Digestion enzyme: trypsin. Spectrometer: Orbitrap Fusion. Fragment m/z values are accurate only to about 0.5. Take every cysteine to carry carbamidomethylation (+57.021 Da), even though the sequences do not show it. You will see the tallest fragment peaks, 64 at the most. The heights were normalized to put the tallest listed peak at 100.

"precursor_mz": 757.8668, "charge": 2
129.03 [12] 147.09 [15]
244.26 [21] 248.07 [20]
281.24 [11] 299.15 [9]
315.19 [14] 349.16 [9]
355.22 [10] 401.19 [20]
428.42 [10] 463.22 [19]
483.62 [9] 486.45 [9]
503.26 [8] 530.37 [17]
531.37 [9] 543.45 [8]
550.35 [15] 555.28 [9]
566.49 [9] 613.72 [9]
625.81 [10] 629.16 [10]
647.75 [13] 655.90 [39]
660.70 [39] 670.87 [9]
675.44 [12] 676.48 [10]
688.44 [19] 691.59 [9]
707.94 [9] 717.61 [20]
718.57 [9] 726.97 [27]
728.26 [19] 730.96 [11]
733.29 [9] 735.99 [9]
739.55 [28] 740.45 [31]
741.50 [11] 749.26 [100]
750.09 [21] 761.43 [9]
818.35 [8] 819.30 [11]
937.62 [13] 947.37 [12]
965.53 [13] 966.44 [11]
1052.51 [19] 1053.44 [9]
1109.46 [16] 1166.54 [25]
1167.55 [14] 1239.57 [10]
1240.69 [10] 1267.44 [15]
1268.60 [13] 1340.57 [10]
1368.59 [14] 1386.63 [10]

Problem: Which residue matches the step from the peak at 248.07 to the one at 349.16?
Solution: The residue matching the gap of 101.09 is threonine (T), residue mass 101.05.

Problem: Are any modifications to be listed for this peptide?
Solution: No, none to report.

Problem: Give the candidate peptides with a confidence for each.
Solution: RPTMSTSGFSGGTTK
Confidence: very high, 99%

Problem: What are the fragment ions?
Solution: [(749.26, "precursor-H2O++"), (1166.54, "b12"), (248.07, "y2"), (1052.51, "b10"), (463.22, "y5"), (1109.46, "b11"), (1267.44, "b13"), (550.35, "y6"), (147.09, "y1"), (1167.55, "b12 isotope"), (1368.59, "b14"), (965.53, "b9"), (1268.60, "b13 isotope"), (129.03, "a1 or y1-H2O"), (947.37, "b9-H2O"), (1239.57, "a13"), (355.22, "b3"), (1340.57, "y14-H2O or a14"), (349.16, "y3"), (761.43, "b7"), (555.28, "b5-H2O"), (1053.44, "b10 isotope"), (818.35, "b8")]

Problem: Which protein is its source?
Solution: At5g02710 (F9G14_20, Q9LZ14), residues 39 to 53 (shared; other genes: 1).

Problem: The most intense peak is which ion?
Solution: m/z 749.26, ion precursor-H2O++, the whole peptide after loss of water.